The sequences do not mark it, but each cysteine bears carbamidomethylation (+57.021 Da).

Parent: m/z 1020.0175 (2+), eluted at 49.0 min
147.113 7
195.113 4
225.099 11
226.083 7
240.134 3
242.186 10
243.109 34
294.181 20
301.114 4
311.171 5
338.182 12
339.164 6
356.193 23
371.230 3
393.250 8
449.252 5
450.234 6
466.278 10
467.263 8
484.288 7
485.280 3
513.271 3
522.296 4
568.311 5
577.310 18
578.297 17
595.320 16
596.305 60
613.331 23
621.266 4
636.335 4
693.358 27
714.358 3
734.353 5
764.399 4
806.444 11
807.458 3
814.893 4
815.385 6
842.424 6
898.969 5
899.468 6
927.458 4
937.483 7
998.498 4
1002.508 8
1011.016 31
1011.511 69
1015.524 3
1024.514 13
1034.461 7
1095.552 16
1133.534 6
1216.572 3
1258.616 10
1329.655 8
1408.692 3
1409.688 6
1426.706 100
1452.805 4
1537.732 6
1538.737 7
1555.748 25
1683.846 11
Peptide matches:
* QNLKEPAYASMIGNEVFK | 0.99
Precursor error: +0.5 ppm
Cleavages seen: 16 of 17
From protein: Beta-ketoacyl-[acyl-carrier-protein] synthase III (fabH, Q7N384)
Position in protein: 197-214
Species: Photorhabdus laumondii
Residues whose order the peaks leave open: Q1-N2
Peak annotations:
147.113 7 y1
195.113 4 ?
225.099 11 b2-H2O
226.083 7 b2-NH3
240.134 3 ?
242.186 10 int LK
243.109 34 b2
294.181 20 y2
301.114 4 int GNE
311.171 5 ?
338.182 12 b3-H2O
339.164 6 b3-NH3
356.193 23 b3
371.230 3 int LKE
393.250 8 y3
449.252 5 ?
450.234 6 ?
466.278 10 b4-H2O
467.263 8 b4-NH3
484.288 7 b4
485.280 3 ?
513.271 3 ?
522.296 4 y4
568.311 5 ?
577.310 18 ?
578.297 17 ?
595.320 16 b5-H2O
596.305 60 b5-NH3
613.331 23 b5
621.266 4 int PAYASM
636.335 4 y5
693.358 27 y6
714.358 3 ?
734.353 5 ?
764.399 4 b7-NH3
806.444 11 y7
807.458 3 y7 M+1
814.893 4 b15-H2O++
815.385 6 b15-NH3++
842.424 6 y15++
898.969 5 y16++
899.468 6 y16++ M+1
927.458 4 b8-NH3
937.483 7 y8
998.498 4 b9-NH3
1002.508 8 ?
1011.016 31 precursor-H2O++
1011.511 69 precursor-NH3++
1015.524 3 b9
1024.514 13 y9
1034.461 7 ?
1095.552 16 y10
1133.534 6 ?
1216.572 3 b11-NH3
1258.616 10 y11
1329.655 8 y12
1408.692 3 y13-H2O
1409.688 6 y13-NH3
1426.706 100 y13
1452.805 4 ?
1537.732 6 y14-H2O
1538.737 7 y14-H2O M+1
1555.748 25 y14
1683.846 11 y15

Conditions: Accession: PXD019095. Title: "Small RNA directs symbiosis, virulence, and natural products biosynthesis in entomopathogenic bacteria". Organism(s): Photorhabdus laumondii. Digestion enzyme: trypsin. MS/MS acquired on Q Exactive.